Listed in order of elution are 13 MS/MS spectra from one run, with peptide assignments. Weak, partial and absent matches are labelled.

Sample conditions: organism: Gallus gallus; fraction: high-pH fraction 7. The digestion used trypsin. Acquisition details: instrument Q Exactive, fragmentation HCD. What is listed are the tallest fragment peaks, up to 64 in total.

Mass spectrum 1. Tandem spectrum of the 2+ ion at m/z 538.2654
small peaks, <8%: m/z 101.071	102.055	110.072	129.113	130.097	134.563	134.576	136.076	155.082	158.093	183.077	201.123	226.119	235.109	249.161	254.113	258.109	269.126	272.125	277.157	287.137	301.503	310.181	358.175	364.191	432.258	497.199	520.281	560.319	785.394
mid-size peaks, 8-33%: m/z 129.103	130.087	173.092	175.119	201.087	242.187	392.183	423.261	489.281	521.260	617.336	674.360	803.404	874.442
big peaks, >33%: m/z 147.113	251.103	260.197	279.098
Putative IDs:
* EAAEGGAGGSLR selected as M+1, 0.99
Modifications: none; Molecular formula: C42H71N15O18; Protein match: Vesicle amine transport 1 like (VAT1L, A0A8V0XPJ0); Position in protein: 23-34
Ions assigned:
175.119,y1
432.258,y4
489.281,y5
560.319,y6
617.336,y7
674.360,y8
803.404,y9
874.442,y10
201.087,b2
272.125,b3
158.093,y1-NH3
785.394,y9-H2O
183.077,b2-H2O
254.113,b3-H2O
497.199,b6-H2O
102.055,a1
173.092,a2
258.109,int. AEG
129.113,immonium R

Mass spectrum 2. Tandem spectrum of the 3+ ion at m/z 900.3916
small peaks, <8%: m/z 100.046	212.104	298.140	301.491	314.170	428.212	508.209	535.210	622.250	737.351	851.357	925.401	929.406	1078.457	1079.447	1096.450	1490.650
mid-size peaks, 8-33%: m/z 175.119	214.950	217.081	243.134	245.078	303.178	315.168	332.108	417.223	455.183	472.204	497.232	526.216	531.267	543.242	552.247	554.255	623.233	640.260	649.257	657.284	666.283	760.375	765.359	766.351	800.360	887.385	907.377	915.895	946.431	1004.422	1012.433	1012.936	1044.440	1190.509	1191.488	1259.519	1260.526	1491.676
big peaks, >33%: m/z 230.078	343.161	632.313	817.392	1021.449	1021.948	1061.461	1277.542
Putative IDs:
* DNLEANPNGPADNVSEDEGQTNNQR selected as M+1, 0.99
Modifications: none; Molecular formula: C105H164N36O48; Protein match: La ribonucleoprotein 1B (LARP1B, A0A8V0XQK3); Position in protein: 162-186
Ions assigned:
175.119,y1
303.178,y2
417.223,y3
531.267,y4
632.313,y5
760.375,y6
817.392,y7
946.431,y8
1061.461,y9
1190.509,y10
1277.542,y11
1490.650,y13
887.385,y16²⁺
915.895,y17²⁺
1021.449,y19²⁺
1078.457,y20²⁺
230.078,b2
343.161,b3
472.204,b4
543.242,b5
657.284,b6
925.401,b9
800.360,y7-NH3
929.406,y8-NH3
1044.440,y9-NH3
1259.519,y11-H2O
1260.526,y11-NH3
1012.433,y19-H2O²⁺
1012.936,y19-NH3²⁺
455.183,b4-NH3
526.216,b5-NH3
640.260,b6-NH3
851.357,b8-NH3
1191.488,b12-NH3
315.168,a3
212.104,int. NP
217.081,int. SE
243.134,int. LE
245.078,int. ED
314.170,int. LEA
332.108,int. SED
428.212,int. NLEA
1021.948,y19²⁺ 13C

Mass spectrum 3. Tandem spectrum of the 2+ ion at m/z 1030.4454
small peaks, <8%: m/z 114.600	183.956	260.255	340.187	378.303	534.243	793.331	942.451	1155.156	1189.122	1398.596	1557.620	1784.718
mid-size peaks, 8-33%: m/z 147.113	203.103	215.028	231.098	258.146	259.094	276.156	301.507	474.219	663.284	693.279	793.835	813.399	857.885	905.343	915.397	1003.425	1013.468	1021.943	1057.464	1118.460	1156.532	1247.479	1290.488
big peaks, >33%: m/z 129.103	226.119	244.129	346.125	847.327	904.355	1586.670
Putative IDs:
* TEDKPEIEDVGSD(-18.01)EEEEK, 0.60
* TEDKPEIEDVGS(-18.01)DEEEEK, 0.30
* another sequence or form, 0.10
Localization is not certain.
Protein match: Heat shock protein HSP 90-alpha (HSP90AA1, P11501); Position in protein: 248-265
Ions assigned, assuming the first:
147.113,y1
276.156,y2
534.243,y4
663.284,y5
847.327,y7
904.355,y8
1003.425,y9
1118.460,y10
1247.479,y11
1586.670,y14
793.835,y14²⁺
857.885,y15²⁺
915.397,y16²⁺
231.098,b2
346.125,b3
474.219,b4
813.399,b7
942.451,b8
1057.464,b9
1156.532,b10
1784.718,b16
129.103,y1-H2O
258.146,y2-H2O
203.103,a2
1021.943,p-NH3²⁺
244.129,int. DK
259.094,int. EE
340.187,int. PEI

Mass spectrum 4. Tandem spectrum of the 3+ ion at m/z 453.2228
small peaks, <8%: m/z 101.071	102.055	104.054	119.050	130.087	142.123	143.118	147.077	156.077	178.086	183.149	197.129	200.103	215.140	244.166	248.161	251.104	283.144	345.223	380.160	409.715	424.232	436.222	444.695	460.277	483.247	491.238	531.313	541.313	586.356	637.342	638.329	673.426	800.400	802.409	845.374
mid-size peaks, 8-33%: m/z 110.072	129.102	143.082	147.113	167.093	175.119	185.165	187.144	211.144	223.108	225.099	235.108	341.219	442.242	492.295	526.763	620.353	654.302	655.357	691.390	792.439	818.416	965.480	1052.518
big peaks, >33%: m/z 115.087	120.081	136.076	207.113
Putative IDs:
* AAYSFYNVH(+57.02)TK, 0.90
Modifications: carbamidomethylation on H9; Molecular formula: C63H88N16O18; Protein match: Glycylpeptide N-tetradecanoyltransferase (NMT1, A0A1L1RKT0); Position in protein: 417-427
Ions assigned:
147.113,y1
248.161,y2
442.242,y3
541.313,y4
655.357,y5
818.416,y6
409.715,y6²⁺
965.480,y7
483.247,y7²⁺
1052.518,y8
526.763,y8²⁺
143.082,b2
129.102,y1-H2O
130.087,y1-NH3
424.232,y3-H2O
637.342,y5-H2O
638.329,y5-NH3
800.400,y6-H2O
115.087,a2
207.113,int. AY-CO
223.108,int. YS-CO
235.108,int. AY
251.104,int. YS
110.072,immonium H
120.081,immonium F
136.076,immonium Y

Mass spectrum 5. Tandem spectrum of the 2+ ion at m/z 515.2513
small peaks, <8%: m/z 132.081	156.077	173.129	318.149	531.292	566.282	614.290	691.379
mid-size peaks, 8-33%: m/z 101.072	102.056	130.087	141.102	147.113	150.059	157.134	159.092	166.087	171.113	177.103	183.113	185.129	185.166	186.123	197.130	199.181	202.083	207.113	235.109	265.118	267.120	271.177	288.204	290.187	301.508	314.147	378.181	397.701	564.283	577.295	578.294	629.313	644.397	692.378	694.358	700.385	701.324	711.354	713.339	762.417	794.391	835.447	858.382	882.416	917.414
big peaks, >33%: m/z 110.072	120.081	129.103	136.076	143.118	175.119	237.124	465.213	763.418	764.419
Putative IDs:
* GLM(+15.99)FVSC(+57.02)AK selected as M+1, 0.99
Modifications: oxidation on M3 and carbamidomethylation on C7; Molecular formula: C44H73N11O13S2
Ions assigned:
147.113,y1
378.181,y3
711.354,y6
858.382,y7
171.113,b2
318.149,b3
465.213,b4
564.283,b5
129.103,y1-H2O
130.087,y1-NH3
794.391,y7-CH4SO
143.118,a2
120.081,immonium F

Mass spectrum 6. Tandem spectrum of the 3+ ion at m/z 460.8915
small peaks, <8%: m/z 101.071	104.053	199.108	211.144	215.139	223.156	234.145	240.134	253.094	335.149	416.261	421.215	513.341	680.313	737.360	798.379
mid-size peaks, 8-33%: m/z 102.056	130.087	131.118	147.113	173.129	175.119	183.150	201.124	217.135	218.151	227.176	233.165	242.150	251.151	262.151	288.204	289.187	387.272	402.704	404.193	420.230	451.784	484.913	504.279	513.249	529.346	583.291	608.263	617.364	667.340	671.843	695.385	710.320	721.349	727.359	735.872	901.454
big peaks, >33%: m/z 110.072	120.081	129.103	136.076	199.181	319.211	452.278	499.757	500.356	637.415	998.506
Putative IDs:
* FLHDVGEYMAAK, 0.95
Modifications: none; Molecular formula: C63H93N15O18S; Protein match: tRNA-dihydrouridine(47) synthase [NAD(P)(+)] (DUS3L, A0A8V1A9N7); Position in protein: 139-150
Ions assigned:
147.113,y1
218.151,y2
289.187,y3
420.230,y4
583.291,y5
513.249,b4
798.379,b7
129.103,y1-H2O
130.087,y1-NH3
201.124,y2-NH3
233.165,a2
102.056,immonium E
104.053,immonium M
110.072,immonium H
120.081,immonium F
136.076,immonium Y

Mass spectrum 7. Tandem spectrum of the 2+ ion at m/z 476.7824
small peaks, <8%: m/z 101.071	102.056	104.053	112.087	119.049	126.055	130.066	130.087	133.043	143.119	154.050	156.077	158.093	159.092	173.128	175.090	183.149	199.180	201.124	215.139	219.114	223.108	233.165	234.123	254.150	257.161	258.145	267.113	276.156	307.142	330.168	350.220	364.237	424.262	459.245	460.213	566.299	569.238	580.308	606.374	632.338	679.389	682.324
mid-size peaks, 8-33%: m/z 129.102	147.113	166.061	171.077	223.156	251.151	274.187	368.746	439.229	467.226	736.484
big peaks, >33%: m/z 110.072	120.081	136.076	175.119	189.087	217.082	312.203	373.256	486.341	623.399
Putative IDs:
* SEIHLVVR, 0.99
Modifications: none; Molecular formula: C42H73N13O12; Protein match: Protein kinase C and casein kinase substrate in neurons 3 (PACSIN3, A0A3Q2TZM7); Position in protein: 92-99
Ions assigned:
175.119,y1
274.187,y2
373.256,y3
486.341,y4
623.399,y5
312.203,y5²⁺
736.484,y6
368.746,y6²⁺
217.082,b2
330.168,b3
467.226,b4
580.308,b5
158.093,y1-NH3
257.161,y2-NH3
606.374,y5-NH3
424.262,y7-H2O²⁺
189.087,a2
439.229,a4
223.156,int. IH-CO
251.151,int. IH
350.220,int. HLV
364.237,int. IHL
102.056,immonium E
110.072,immonium H
112.087,immonium R-NH3

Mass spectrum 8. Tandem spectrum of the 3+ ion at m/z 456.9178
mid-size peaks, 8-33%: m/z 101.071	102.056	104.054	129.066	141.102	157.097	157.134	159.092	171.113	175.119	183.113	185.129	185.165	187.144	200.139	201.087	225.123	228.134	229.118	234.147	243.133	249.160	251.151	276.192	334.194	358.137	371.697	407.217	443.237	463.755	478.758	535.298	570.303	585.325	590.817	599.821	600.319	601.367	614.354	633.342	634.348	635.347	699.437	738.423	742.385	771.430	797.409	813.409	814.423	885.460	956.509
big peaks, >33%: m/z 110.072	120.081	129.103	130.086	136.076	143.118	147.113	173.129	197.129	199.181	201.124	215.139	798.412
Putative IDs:
* VAEIANAAH(+57.02)FIR, 0.70
* another sequence or form, 0.30
Ions assigned:
175.119,y1
771.430,y6
885.460,y7
443.237,y7²⁺
956.509,y8
478.758,y8²⁺
535.298,y9²⁺
599.821,y10²⁺
635.347,y11²⁺
171.113,b2
590.817,y10-H2O²⁺
143.118,a2
102.056,immonium E
110.072,immonium H
120.081,immonium F
600.319,y10²⁺ 13C

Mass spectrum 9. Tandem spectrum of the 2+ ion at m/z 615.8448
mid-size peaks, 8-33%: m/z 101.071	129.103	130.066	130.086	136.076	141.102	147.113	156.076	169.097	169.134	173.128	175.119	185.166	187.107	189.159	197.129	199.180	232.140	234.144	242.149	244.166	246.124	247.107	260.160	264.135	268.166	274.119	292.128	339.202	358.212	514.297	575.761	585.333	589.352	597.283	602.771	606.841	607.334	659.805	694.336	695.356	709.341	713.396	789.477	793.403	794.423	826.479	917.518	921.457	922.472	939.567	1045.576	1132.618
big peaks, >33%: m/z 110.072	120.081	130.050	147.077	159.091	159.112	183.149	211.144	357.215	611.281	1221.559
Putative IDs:
* QYLLQLNNPK, 0.95
Modifications: none; Molecular formula: C56H91N15O16; Protein match: NADH dehydrogenase [ubiquinone] 1 beta subcomplex subunit 4 (NDUFB4, A0A8V0ZW12); Position in protein: 53-62
Ions assigned:
147.113,y1
244.166,y2
358.212,y3
585.333,y5
713.396,y6
826.479,y7
939.567,y8
292.128,b2
129.103,y1-H2O
130.086,y1-NH3
274.119,b2-H2O
101.071,a1
264.135,a2
606.841,p-H2O²⁺
607.334,p-NH3²⁺
136.076,immonium Y

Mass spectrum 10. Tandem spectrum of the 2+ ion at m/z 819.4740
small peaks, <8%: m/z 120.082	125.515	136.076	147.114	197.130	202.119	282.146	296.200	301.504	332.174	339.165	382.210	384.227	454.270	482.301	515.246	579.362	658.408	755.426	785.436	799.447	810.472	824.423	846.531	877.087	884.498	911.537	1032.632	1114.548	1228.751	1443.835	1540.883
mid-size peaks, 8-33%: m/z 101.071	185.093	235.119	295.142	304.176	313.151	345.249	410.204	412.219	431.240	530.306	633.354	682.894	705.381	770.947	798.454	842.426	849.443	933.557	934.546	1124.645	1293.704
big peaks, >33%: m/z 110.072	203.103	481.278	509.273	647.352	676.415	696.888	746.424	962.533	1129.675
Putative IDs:
* PPSGAVPVSGIPPHVVK, 0.99
Modifications: none; Molecular formula: C76H124N20O20
Ions assigned:
147.114,y1
345.249,y3
482.301,y4
579.362,y5
676.415,y6
846.531,y8
933.557,y9
1032.632,y10
1129.675,y11
1228.751,y12
1443.835,y15
1540.883,y16
770.947,y16²⁺
282.146,b3
339.165,b4
410.204,b5
509.273,b6
705.381,b8
849.443,b10
962.533,b11
1293.704,b14
647.352,b14²⁺
696.888,b15²⁺
746.424,b16²⁺
382.210,a5
481.278,a6
810.472,p-H2O²⁺
185.093,int. PS
197.130,int. VP
235.119,int. PH
296.200,int. VPV
313.151,int. PSGA
332.174,int. PPH
412.219,int. PSGAV
431.240,int. PPHV
454.270,int. PVSGI
530.306,int. PPHVV
110.072,immonium H

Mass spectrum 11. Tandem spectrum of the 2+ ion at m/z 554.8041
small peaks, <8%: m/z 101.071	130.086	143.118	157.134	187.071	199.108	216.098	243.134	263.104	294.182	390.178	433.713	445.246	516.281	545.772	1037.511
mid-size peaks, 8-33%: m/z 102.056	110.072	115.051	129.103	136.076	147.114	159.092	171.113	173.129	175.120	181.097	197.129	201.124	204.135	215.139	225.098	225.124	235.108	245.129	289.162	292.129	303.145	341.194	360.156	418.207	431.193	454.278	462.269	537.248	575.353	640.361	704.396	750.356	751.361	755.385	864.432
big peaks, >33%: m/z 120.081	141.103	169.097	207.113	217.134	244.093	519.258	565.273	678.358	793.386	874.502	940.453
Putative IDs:
* SFGLEISSLR, 0.99
Modifications: none; Molecular formula: C49H81N13O16; Protein match: Protein angel homolog 1 (ANGEL1, Q5ZJC6); Position in protein: 651-660
Ions assigned:
175.120,y1
462.269,y4
575.353,y5
704.396,y6
874.502,y8
235.108,b2
292.129,b3
445.246,y4-NH3
207.113,a2
102.056,immonium E
120.081,immonium F

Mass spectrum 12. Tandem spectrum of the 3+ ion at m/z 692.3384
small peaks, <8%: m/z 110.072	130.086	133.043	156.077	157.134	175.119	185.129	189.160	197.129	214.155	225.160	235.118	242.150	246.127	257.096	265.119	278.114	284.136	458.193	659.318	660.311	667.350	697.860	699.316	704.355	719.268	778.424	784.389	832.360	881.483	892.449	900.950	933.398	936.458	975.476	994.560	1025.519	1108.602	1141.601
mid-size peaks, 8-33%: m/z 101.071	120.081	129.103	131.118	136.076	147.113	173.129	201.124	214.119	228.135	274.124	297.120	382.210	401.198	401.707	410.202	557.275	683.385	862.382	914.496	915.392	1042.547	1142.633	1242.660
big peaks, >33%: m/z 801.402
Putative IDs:
* IC(+57.02)SEGDGLTVQLPFGSHTR selected as M+1, 0.99
Modifications: carbamidomethylation on C2; Molecular formula: C88H140N26O30S; Protein match: phosphoinositide 5-phosphatase (INPP5B, A0A8V0YD39); Position in protein: 293-311
Ions assigned:
175.119,y1
557.275,y5
704.355,y6
801.402,y7
401.198,y7²⁺
914.496,y8
1042.547,y9
1141.601,y10
1242.660,y11
900.950,y17²⁺
274.124,b2
719.268,b7
832.360,b8
933.398,b9
784.389,y7-NH3
1025.519,y9-NH3
892.449,y17-NH3²⁺
915.392,b9-H2O
246.127,a2
173.129,int. TV-CO
201.124,int. TV
214.155,int. QL-CO
228.135,int. VQ
242.150,int. QL
101.071,immonium Q
110.072,immonium H
120.081,immonium F
133.043,immonium C(cam)

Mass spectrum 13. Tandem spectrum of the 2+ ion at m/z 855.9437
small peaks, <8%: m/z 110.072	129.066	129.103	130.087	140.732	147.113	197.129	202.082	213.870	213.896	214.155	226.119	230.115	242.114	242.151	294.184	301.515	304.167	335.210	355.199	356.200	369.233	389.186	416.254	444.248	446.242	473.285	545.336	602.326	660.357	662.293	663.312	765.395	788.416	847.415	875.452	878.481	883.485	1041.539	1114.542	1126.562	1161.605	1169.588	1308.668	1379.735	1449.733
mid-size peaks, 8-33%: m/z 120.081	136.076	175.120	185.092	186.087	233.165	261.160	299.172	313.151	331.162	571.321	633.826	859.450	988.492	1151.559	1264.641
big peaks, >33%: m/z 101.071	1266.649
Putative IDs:
* TTQIPQYLYEAGIGR selected as M+1, 0.99
Modifications: none; Molecular formula: C77H120N20O24
Ions assigned:
175.120,y1
473.285,y5
602.326,y6
765.395,y7
878.481,y8
1041.539,y9
1169.588,y10
1266.649,y11
633.826,y11²⁺
1379.735,y12
331.162,b3
444.248,b4
1308.668,b11
185.092,b2-H2O
313.151,b3-H2O
416.254,a4
129.066,int. AG
214.155,int. QI-CO
226.119,int. PQ
230.115,int. TQ
242.151,int. QI
299.172,int. AGIG
101.071,immonium Q
136.076,immonium Y